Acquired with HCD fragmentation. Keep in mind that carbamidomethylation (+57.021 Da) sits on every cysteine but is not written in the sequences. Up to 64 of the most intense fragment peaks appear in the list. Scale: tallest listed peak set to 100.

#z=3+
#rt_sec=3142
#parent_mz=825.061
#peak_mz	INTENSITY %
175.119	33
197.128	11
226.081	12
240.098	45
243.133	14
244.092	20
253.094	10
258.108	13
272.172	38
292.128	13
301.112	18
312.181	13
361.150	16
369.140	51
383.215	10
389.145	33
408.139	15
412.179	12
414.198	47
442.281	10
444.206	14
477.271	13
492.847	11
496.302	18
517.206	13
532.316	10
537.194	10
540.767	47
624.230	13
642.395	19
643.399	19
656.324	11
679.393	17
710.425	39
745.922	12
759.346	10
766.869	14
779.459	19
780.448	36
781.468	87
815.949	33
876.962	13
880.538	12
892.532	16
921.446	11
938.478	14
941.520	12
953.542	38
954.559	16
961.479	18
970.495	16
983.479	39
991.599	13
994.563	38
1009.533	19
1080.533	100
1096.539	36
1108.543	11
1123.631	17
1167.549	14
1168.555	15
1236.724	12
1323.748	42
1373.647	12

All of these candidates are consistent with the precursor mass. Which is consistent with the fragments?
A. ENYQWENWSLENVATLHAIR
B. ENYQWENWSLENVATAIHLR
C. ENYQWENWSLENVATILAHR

Answer: C
How many b and y ions does each candidate match? 11 for A, 10 for B and 13 for C.

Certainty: fairly confident, 90%
Runners-up: EQELFFFHDLSPGSCFFLPR (doubtful, 5%)
Interpreted peaks (best match): 175.119 y1, 312.181 y2, 383.215 y3, 496.302 y4, 710.425 y6, 781.468 y7, 880.538 y8, 994.563 y9, 1123.631 y10, 1236.724 y11, 1323.748 y12, 876.962 y15^2+, 244.092 b2, 961.479 y16-17^2+, 226.081 b2-18, 389.145 b3-18, 517.206 b4-18, 414.198 internal ENVA, 444.206 internal SLEN